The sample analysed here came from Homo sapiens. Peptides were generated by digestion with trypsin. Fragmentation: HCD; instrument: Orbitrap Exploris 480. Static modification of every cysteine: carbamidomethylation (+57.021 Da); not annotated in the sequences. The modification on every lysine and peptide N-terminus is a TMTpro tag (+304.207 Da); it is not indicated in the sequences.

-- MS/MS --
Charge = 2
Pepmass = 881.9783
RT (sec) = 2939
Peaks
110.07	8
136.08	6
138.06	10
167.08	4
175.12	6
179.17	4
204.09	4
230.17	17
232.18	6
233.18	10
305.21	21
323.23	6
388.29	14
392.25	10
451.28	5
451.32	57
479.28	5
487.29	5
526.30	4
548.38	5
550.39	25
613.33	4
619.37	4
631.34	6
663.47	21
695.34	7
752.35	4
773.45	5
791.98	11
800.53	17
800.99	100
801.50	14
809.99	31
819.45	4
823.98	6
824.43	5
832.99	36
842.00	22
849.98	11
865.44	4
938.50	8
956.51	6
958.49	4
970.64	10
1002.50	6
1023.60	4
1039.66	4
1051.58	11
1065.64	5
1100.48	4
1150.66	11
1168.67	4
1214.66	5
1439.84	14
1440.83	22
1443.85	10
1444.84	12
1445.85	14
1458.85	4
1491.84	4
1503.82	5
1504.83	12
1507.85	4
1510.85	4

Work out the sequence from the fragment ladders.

Precursor: m/z 881.9783; charge: 2+; neutral mass: 1761.942 Da.

The y series goes from the C-terminus, and its starting value is water plus a proton (19.018):
y1 451.32: +432.30 = K(+304.21)
y2 550.39: +99.07 = V
y3 663.47: +113.08 = L/I
y4 800.53: +137.06 = H
y6 970.64: +170.11 = maybe A + V, or G + L/I; order not shown
MH+ exceeds the last y ion by 792.31, corresponding to unidentified residues

b-ion series, N-terminus onward, starting at 1.007 (a proton):
b1 392.25: +391.24 = S with the terminal +304.21
b2 479.28: +87.03 = S
b? 1100.48: +621.20 = unidentified residues
Remainder from the last b ion to MH+ minus water: 644.46 = unidentified residues

Given the precursor mass, the b ion at 479.28 and the y ion at 970.64 break bonds that are 314.04 apart: unidentified residues

The steps fix SS{314.04}{170.11}HLVK, where a mass stands for residues that they leave open. Each L may be isoleucine.

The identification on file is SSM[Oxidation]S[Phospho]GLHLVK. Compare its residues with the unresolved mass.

314.04: M[Oxidation]S[Phospho], 314.034 by calculation
170.11: GL, 170.106 by calculation
Its calculated mass is 1761.935 Da, and the precursor gives 1761.942.

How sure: 0.98
Fragment matches: y1 at 451.32, precursor-H3PO4(2+) at 832.99, y2 at 550.39, cleaved tag at 305.21, y3 at 663.47, y4 at 800.53, precursor-CH4SO(2+) at 849.98, y6 at 970.64, b1 at 392.25, immonium H at 110.07, b4-H3PO4 at 695.34, b7-H3PO4 at 1002.50, b9-H3PO4 at 1214.66, a2 at 451.28, b2 at 479.28, y7-H3PO4 at 1039.66, b6-H3PO4 at 865.44, b5-H3PO4 at 752.35, b7 at 1100.48